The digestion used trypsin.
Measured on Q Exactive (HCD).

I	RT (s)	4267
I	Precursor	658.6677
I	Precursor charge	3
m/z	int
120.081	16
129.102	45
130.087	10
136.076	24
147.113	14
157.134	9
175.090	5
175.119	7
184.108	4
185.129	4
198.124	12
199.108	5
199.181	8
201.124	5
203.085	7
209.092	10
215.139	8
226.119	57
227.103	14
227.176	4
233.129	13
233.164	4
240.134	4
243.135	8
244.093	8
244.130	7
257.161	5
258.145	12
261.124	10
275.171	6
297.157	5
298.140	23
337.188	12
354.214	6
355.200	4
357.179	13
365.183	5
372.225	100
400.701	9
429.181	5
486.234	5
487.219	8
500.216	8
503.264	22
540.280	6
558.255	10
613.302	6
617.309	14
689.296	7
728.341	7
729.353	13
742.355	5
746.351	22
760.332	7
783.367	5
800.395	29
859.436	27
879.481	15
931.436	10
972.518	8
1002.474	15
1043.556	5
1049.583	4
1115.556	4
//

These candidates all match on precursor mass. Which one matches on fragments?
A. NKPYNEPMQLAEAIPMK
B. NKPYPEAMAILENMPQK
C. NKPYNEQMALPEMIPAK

Option B, NKPYPEAMAILENMPQK.

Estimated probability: 99%
Interpreted peaks: y1 (147.113) | y2 (275.171) | y3 (372.225) | y5 (617.309) | y6 (746.351) | y7 (859.436) | y8 (972.518) | y9 (1043.556) | b4 (503.264) | b6 (729.353) | b6^2 (365.183) | b7 (800.395) | b7^2 (400.701) | b8 (931.436) | b9 (1002.474) | b10 (1115.556) | y1-18 (129.102) | y1-17 (130.087) | y2-18 (257.161) | y2-17 (258.145) | y3-18 (354.214) | y3-17 (355.200) | y6-18 (728.341) | b2-17 (226.119) | b4-17 (486.234) | b7-17 (783.367) | AI-28 internal (157.134) | AM-28 internal (175.090) | AI internal (185.129) | PE-28 internal (199.108) | IL-28 internal (199.181) | AM internal (203.085) | PE-18 internal (209.092) | LE-28 internal (215.139) | PE internal (227.103) | IL internal (227.176) | PY-28 internal (233.129) | LE internal (243.135) | EN internal (244.093) | PY internal (261.124) | PEA internal (298.140) | LEN internal (357.179) | PEAM internal (429.181) | PYPE internal (487.219) | PEAMA internal (500.216) | PYPEA internal (558.255) | PEAMAI internal (613.302) | PYPEAM internal (689.296) | imm(Y) (136.076)